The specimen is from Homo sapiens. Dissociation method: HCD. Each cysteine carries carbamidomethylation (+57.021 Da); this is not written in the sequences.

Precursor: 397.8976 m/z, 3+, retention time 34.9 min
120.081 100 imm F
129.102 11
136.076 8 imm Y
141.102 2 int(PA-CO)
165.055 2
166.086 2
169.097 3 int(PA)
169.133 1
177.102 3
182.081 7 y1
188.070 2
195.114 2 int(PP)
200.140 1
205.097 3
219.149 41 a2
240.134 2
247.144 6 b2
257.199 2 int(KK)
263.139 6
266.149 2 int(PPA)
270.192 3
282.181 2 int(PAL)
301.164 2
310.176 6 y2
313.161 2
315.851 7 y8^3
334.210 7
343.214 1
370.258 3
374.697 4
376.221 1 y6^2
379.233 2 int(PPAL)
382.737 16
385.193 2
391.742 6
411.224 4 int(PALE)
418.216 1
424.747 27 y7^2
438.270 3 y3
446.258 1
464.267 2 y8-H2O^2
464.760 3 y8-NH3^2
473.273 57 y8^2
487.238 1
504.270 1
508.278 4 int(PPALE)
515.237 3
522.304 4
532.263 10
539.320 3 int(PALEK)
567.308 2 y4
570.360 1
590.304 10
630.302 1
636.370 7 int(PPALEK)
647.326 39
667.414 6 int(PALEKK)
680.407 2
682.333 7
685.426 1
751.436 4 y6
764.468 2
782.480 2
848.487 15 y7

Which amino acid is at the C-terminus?
Tyrosine (Y).

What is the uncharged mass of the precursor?
1190.671 Da, the result of (m/z minus 1.00728) times 3.

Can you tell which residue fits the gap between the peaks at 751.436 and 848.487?
For a gap of 97.051, the match is proline (P), with residue mass 97.053.

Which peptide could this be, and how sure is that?
FVPPALEKKY
Conf.: 0.99
Not ruled out: none found